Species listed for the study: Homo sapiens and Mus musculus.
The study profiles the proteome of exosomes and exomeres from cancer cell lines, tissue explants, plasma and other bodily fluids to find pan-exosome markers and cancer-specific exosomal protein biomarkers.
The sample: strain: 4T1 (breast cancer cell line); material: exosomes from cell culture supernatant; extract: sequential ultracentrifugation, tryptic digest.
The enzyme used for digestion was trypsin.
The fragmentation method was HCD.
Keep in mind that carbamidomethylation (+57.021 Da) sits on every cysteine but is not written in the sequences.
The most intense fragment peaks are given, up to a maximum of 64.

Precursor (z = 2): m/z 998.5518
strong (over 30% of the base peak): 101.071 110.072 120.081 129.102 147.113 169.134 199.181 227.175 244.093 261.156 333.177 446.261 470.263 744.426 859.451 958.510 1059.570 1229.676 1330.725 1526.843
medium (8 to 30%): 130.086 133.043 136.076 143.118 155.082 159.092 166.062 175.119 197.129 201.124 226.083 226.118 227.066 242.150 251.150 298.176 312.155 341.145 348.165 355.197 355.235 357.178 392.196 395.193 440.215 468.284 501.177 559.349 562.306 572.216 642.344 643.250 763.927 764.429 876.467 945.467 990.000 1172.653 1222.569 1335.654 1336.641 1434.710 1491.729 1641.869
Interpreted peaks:
ion	m/z
a2	199.181
y15	1526.843
y10	1059.570
y12	1229.676
b2	227.175
y13	1330.725
y1-18	129.102
imm Q	101.071
y8	859.451
b4	470.263
y1	147.113
b3	355.235
y15(2+) 13C	764.429
y1-17	130.086
internal-PVT	298.176
internal-IQD	357.178
y11	1172.653
y15(2+)	763.927
y16	1641.869
internal-DPV	312.155
internal-PVTGI	468.284
internal-QDPV	440.215
internal-PVTG	355.197
internal-QDP	341.145
y17-18(2+)	876.467
Call: LIQDPVTGITVT(fo)GQIIGDK (0.80)